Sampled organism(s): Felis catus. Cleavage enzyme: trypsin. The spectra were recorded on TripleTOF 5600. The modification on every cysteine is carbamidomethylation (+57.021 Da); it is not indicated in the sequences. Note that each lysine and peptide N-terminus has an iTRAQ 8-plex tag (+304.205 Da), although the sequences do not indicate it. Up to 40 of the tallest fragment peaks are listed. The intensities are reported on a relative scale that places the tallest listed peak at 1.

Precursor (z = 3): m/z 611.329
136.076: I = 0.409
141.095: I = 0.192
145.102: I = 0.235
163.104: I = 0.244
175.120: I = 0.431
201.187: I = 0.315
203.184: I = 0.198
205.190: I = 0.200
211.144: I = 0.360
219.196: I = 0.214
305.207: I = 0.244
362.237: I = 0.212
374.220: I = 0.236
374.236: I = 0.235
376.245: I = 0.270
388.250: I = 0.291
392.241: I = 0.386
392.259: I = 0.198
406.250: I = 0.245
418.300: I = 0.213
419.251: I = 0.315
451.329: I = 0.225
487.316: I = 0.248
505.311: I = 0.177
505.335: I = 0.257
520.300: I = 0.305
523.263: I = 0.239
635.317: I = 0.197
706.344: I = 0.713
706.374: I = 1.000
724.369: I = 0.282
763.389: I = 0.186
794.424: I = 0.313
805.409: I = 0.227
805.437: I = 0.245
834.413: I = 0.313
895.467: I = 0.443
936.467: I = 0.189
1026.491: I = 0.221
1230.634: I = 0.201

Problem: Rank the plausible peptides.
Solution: SIPPEGLAQSELMR - 99%

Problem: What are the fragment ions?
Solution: y1 at 175.120, b1 at 392.241, y3 at 419.251, y7 at 834.413, b2 at 505.335, b2-H2O at 487.316, y11 at 1230.634, y5 at 635.317, y6 at 763.389